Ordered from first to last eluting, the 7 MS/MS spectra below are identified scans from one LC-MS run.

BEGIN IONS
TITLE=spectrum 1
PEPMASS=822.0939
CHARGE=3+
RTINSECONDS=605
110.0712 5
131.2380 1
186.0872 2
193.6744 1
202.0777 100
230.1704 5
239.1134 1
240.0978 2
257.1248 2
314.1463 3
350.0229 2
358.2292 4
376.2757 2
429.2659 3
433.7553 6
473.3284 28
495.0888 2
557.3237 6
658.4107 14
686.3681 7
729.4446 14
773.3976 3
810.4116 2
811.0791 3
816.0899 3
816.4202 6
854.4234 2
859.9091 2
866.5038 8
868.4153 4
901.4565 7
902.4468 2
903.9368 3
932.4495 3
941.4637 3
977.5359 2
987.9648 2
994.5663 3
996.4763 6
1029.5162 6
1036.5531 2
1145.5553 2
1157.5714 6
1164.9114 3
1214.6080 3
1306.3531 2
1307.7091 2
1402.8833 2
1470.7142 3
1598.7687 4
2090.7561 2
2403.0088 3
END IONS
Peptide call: (tmt)-QAQESQQQGQQQHAGQPK(tmt)
Estimated confidence: very strong
Alternative assignments: none found
Modified residues: a TMT 6/10/11-plex tag on the N-terminus and a TMT 6/10/11-plex tag on K18; Molecular formula: C96[13C]8H168N32[15N]2O35; Matched intensity: 55%; Bonds covered: 15 of 17
Fragment matches: [(473.3284, "y2"), (658.4107, "y4"), (729.4446, "y5"), (866.5038, "y6"), (901.4565, "b6"), (686.3681, "b4"), (1029.5162, "b7"), (1157.5714, "b8"), (996.4763, "b16 2+"), (557.3237, "b3"), (816.4202, "precursor-NH3 3+"), (433.7553, "y6 2+"), (110.0712, "imm(H)"), (230.1704, "tag ion"), (1598.7687, "b12"), (358.2292, "b1"), (868.4153, "b13 2+"), (773.3976, "b5"), (1470.7142, "b11"), (903.9368, "b14 2+"), (994.5663, "y7"), (932.4495, "b15 2+"), (816.0899, "precursor-H2O 3+"), (429.2659, "b2"), (314.1463, "internal QQG"), (859.9091, "b13-NH3 2+"), (987.9648, "b16-NH3 2+"), (376.2757, "y1"), (1307.7091, "y10"), (257.1248, "internal QQ"), (977.5359, "y7-NH3"), (186.0872, "internal QG")]

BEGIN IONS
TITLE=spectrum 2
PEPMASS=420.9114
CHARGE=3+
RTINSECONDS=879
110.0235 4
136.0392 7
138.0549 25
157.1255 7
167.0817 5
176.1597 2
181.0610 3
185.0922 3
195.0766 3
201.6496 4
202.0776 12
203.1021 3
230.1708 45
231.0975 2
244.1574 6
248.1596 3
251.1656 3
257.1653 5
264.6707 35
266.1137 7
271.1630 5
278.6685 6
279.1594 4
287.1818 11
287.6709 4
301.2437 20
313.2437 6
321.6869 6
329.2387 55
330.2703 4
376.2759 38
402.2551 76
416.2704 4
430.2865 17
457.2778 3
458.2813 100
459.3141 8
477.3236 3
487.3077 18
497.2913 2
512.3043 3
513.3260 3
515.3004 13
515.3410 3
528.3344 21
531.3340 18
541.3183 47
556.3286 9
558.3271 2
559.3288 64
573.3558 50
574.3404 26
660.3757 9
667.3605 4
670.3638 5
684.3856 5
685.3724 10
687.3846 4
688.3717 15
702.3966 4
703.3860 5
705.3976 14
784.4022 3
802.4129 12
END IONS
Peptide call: (tmt)-VETENT(-h2o)K(tmt)
Estimated confidence: strong
Alternative assignments: none found
Modified residues: a TMT 6/10/11-plex tag on the N-terminus, dehydration on T6 and a TMT 6/10/11-plex tag on K7; Molecular formula: C49[13C]8H95N11[15N]2O18; Matched intensity: 60%; Bonds covered: 6 of 6
Fragment matches: [(458.2813, "b2"), (559.3288, "b3"), (329.2387, "b1"), (573.3558, "y3"), (541.3183, "b3-H2O"), (230.1708, "tag ion"), (376.2759, "y1"), (301.2437, "a1"), (531.3340, "a3"), (430.2865, "a2"), (688.3717, "b4"), (802.4129, "b5"), (287.1818, "y3 2+"), (685.3724, "y4-NH3"), (556.3286, "y3-NH3"), (660.3757, "a4"), (459.3141, "y2"), (278.6685, "y3-NH3 2+"), (684.3856, "y4-H2O"), (670.3638, "b4-H2O"), (702.3966, "y4"), (784.4022, "b5-H2O"), (203.1021, "internal ET-CO"), (231.0975, "internal ET")]

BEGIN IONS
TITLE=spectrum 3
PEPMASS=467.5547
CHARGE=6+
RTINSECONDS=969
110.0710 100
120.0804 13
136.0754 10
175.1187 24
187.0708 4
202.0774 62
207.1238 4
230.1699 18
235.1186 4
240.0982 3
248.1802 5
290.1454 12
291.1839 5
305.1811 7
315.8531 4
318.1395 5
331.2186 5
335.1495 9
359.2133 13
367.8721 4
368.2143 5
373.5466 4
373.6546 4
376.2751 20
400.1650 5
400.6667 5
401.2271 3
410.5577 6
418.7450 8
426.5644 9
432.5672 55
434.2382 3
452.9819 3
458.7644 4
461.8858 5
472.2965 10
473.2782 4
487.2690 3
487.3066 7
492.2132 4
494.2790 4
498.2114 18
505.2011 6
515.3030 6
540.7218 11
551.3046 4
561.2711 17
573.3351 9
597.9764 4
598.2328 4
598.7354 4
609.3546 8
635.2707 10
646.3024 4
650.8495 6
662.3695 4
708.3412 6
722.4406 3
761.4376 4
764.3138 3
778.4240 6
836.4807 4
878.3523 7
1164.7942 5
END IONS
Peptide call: (tmt)-ELHLNHQQAPHAN(deam)AMNEHYC(cam)R
Estimated confidence: strong
Alternative assignments: none found
Modified residues: a TMT 6/10/11-plex tag on the N-terminus, deamidation on N13 and carbamidomethylation on C20; Molecular formula: C115[13C]4H179N38[15N]O36S2; Matched intensity: 52%; Bonds covered: 18 of 20
Fragment matches: [(110.0710, "imm(H)"), (175.1187, "y1"), (498.2114, "y3"), (230.1699, "tag ion"), (359.2133, "b1"), (540.7218, "y8 2+"), (635.2707, "y4"), (472.2965, "b2"), (136.0754, "imm(Y)"), (335.1495, "y2"), (609.3546, "b3"), (418.7450, "b5 2+"), (878.3523, "y6"), (305.1811, "b3 2+"), (410.5577, "b8 3+"), (505.2011, "y7 2+"), (650.8495, "b9 2+"), (318.1395, "y4 2+"), (331.2186, "a1"), (207.1238, "internal PH-CO"), (551.3046, "b7 2+"), (187.0708, "internal AN(deam)"), (367.8721, "b7 3+"), (597.9764, "b14 3+"), (373.6546, "y5-H2O 2+"), (836.4807, "b5"), (598.7354, "y9 2+ 13C"), (598.2328, "y9 2+"), (235.1186, "internal PH"), (434.2382, "b9 3+"), (764.3138, "y5"), (487.2690, "b6 2+"), (722.4406, "b4")]

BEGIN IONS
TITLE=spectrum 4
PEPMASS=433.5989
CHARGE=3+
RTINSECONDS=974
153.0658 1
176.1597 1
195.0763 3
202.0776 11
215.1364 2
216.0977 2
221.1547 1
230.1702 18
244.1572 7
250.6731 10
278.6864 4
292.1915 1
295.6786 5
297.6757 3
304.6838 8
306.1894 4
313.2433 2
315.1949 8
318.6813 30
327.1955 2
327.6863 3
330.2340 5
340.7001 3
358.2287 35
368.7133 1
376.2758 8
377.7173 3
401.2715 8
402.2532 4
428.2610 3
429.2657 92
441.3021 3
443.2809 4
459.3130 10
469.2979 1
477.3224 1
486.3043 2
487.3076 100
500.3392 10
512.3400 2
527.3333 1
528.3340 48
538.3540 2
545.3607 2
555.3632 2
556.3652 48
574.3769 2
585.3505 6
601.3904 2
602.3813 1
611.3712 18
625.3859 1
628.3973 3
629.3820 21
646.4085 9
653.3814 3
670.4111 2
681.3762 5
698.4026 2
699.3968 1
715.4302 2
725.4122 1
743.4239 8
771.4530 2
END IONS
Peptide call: (tmt)-QAVTNPT(-h2o)K(tmt)
Estimated confidence: strong
Alternative assignments: none found
Modified residues: a TMT 6/10/11-plex tag on the N-terminus, dehydration on T7 and a TMT 6/10/11-plex tag on K8; Molecular formula: C52[13C]8H101N13[15N]2O16; Matched intensity: 58%; Bonds covered: 7 of 7
Fragment matches: [(429.2657, "b2"), (528.3340, "b3"), (556.3652, "y3"), (358.2287, "b1"), (629.3820, "b4"), (611.3712, "b4-H2O"), (230.1702, "tag ion"), (459.3130, "y2"), (500.3392, "a3"), (401.2715, "a2"), (743.4239, "b5"), (376.2758, "y1"), (330.2340, "a1"), (278.6864, "y3 2+"), (441.3021, "y2-H2O"), (653.3814, "y4-NH3"), (377.7173, "y5-NH3 2+"), (715.4302, "a5"), (216.0977, "internal TN"), (771.4530, "y5"), (538.3540, "y3-H2O"), (327.1955, "y4-NH3 2+"), (601.3904, "a4"), (670.4111, "y4"), (725.4122, "b5-H2O"), (221.1547, "y2-H2O 2+")]

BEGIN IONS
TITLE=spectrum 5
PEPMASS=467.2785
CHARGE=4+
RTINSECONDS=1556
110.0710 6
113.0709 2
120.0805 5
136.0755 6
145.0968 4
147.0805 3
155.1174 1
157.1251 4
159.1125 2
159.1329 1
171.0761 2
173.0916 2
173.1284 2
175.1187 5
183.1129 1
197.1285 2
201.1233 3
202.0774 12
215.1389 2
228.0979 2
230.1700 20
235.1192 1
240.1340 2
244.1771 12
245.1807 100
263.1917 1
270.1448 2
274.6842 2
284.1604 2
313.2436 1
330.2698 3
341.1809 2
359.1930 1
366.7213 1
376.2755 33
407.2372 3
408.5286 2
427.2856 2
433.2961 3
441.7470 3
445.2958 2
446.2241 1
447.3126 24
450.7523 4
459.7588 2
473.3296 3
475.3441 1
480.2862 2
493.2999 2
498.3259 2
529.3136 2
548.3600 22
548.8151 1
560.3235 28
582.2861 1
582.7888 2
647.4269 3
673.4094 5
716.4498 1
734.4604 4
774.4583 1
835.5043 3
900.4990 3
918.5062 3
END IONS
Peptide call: K(tmt)SDLTGSITSVTAK(tmt)
Estimated confidence: strong
Alternative assignments: (tmt)-KSDLTGSITSVTAK(tmt) [very weak]
Positional isomers that this scan does not fully resolve.
Modified residues: a TMT 6/10/11-plex tag on K1 and a TMT 6/10/11-plex tag on K14; Molecular formula: C75[13C]8H146N18[15N]2O27; Matched intensity: 44%; Bonds covered: 11 of 13
Fragment matches (top candidate): [(376.2755, "y1"), (560.3235, "b3"), (447.3126, "y2"), (548.3600, "y3"), (230.1700, "tag ion"), (673.4094, "b4"), (450.7523, "b7-H2O 2+"), (734.4604, "y5"), (900.4990, "b7-H2O"), (918.5062, "b7"), (647.4269, "y4"), (330.2698, "a1"), (835.5043, "y6"), (407.2372, "b6-H2O 2+"), (274.6842, "y3 2+"), (427.2856, "b2-H2O"), (445.2958, "b2"), (459.7588, "b7 2+"), (774.4583, "b5"), (716.4498, "y5-H2O"), (359.1930, "internal LTGS")]

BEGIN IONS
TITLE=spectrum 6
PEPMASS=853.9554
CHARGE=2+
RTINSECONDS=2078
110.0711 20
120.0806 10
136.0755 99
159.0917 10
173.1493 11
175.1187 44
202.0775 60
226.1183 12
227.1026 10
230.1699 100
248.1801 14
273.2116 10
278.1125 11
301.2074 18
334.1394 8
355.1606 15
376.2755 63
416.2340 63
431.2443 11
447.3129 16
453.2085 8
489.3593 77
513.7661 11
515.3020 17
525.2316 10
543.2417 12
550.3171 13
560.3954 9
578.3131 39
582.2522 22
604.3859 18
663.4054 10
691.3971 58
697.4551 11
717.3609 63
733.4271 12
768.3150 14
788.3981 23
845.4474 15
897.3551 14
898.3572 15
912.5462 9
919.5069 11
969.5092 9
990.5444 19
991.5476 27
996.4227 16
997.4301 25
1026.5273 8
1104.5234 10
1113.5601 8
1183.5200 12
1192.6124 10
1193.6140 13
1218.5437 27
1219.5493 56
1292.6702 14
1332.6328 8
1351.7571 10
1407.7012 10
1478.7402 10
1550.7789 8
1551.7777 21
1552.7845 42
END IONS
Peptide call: (tmt)-AN(deam)VSDAWEDIK(tmt)
Estimated confidence: very strong
Alternative assignments: none found
Modified residues: a TMT 6/10/11-plex tag on the N-terminus, deamidation on N2 and a TMT 6/10/11-plex tag on K11; Molecular formula: C70[13C]8H121N15[15N]2O25; Matched intensity: 39%; Bonds covered: 9 of 10
Fragment matches: [(230.1699, "tag ion"), (489.3593, "y2"), (376.2755, "y1"), (416.2340, "b2"), (717.3609, "b5"), (1218.5437, "b9"), (788.3981, "b6"), (990.5444, "y6"), (301.2074, "b1"), (604.3859, "y3"), (515.3020, "b3"), (845.4474, "precursor-NH3 2+"), (1193.6140, "y8 13C"), (733.4271, "y4"), (919.5069, "y5"), (273.2116, "a1"), (159.0917, "imm(W)"), (1192.6124, "y8")]

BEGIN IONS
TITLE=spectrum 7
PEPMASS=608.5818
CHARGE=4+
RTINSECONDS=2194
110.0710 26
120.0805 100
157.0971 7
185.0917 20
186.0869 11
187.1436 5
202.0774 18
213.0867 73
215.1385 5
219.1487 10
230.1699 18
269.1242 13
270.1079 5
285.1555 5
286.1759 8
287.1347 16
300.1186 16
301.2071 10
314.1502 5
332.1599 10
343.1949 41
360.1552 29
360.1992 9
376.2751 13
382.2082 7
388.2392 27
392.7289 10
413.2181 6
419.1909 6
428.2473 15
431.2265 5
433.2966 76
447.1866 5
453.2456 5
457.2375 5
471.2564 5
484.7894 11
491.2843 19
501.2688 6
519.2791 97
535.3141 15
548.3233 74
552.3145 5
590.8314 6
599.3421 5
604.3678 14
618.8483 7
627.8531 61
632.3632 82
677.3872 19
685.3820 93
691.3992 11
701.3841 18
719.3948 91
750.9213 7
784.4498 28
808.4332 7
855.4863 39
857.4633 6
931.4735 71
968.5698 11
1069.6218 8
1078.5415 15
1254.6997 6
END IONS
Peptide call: (tmt)-ASMISPDFVGQTIAVHN(deam)GK(tmt)
Estimated confidence: very strong
Alternative assignments: none found
Modified residues: a TMT 6/10/11-plex tag on the N-terminus, deamidation on N17 and a TMT 6/10/11-plex tag on K19; Molecular formula: C102[13C]8H177N25[15N]2O32S; Matched intensity: 93%; Bonds covered: 18 of 18
Fragment matches: [(120.0805, "imm(F)"), (519.2791, "b3"), (685.3820, "y4"), (719.3948, "b5"), (632.3632, "b4"), (433.2966, "y2"), (548.3233, "y3"), (213.0867, "internal PD"), (931.4735, "b7"), (627.8531, "y10 2+"), (343.1949, "y4 2+"), (855.4863, "y6"), (360.1552, "internal PDF"), (784.4498, "y5"), (388.2392, "b2"), (110.0710, "imm(H)"), (185.0917, "internal SP"), (677.3872, "y11 2+"), (491.2843, "a3"), (230.1699, "tag ion"), (701.3841, "b5-H2O"), (287.1347, "internal GQT"), (300.1186, "internal SPD"), (428.2473, "y6 2+"), (1078.5415, "b8"), (535.3141, "y8 2+"), (604.3678, "a4"), (376.2751, "y1"), (269.1242, "internal GQT-H2O"), (968.5698, "y7"), (186.0869, "internal GQ"), (484.7894, "y7 2+"), (691.3992, "a5"), (301.2071, "b1"), (392.7289, "y5 2+"), (1069.6218, "y8"), (286.1759, "internal TIA"), (750.9213, "y12 2+"), (808.4332, "y13 2+"), (157.0971, "internal VG"), (618.8483, "y10-H2O 2+"), (590.8314, "y9-NH3 2+"), (501.2688, "b3-H2O"), (1254.6997, "y10"), (419.1909, "internal DFVG"), (187.1436, "internal TI-CO"), (215.1385, "internal TI"), (285.1555, "internal VGQ"), (447.1866, "internal SPDF"), (599.3421, "y9 2+")]

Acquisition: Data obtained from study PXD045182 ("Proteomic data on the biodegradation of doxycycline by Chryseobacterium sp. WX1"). Sampled organism(s): Chryseobacterium sp. P567. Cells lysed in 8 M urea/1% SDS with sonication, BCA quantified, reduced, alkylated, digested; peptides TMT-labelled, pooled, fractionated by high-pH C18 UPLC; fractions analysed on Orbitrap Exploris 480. Conditions of this sample: strain: WX1; material: cells; time: 24 h; medium: doxycycline degradation medium. The sample was digested using trypsin. MS2 spectra: HCD, acquired on Orbitrap Exploris 480.